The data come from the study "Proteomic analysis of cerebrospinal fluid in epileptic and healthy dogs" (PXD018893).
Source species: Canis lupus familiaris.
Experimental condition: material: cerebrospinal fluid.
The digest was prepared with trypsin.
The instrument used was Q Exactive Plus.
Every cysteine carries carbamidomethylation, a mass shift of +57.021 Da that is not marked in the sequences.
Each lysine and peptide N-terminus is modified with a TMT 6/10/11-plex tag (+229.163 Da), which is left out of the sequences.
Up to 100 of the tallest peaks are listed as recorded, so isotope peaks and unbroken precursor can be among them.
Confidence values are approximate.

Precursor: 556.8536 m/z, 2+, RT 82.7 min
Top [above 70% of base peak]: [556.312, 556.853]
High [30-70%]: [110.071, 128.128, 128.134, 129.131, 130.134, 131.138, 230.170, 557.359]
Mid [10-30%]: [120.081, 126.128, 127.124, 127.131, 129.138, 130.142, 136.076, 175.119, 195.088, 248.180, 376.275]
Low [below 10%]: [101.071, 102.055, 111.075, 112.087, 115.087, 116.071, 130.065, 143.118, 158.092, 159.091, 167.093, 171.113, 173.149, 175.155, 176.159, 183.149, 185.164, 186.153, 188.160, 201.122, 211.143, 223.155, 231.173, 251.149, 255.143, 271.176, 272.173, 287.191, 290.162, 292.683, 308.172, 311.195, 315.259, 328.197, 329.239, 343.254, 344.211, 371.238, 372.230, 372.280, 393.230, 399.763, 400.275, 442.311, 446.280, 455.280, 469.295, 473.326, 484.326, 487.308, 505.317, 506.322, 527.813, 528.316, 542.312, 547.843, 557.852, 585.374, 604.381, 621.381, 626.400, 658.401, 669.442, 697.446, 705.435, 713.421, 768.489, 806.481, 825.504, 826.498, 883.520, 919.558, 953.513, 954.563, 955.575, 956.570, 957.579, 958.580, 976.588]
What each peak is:
ion	m/z
y1	175.119
y6	626.400
y7	713.421
b1	287.191
b2	400.275
b3	487.308
b5	697.446
b6	768.489
b7	825.504
y1-17	158.092
y2-17	271.176
y3-17	328.197
b3-18	469.295
a2	372.280
precursor-18^2+	547.843
precursor^2+	556.853
immonium R-17	112.087
tag ion	230.170
reporter ion	126.128
reporter ion	127.124
reporter ion	127.131
reporter ion	128.128
reporter ion	128.134
reporter ion	129.131
reporter ion	129.138
reporter ion	130.134
reporter ion	130.142
reporter ion	131.138
tag ion iso1	231.173
precursor^2+ iso1	557.359
Peptide: GLSPLAGLR
Probability: 0.99
Not ruled out: n/a
PTMs: only the fixed ones; Elemental formula: C47[13C]4H90N13[15N]O13; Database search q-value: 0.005; Precursor neutral mass: 1111.693 Da; Order not shown by the fragments: P4-L5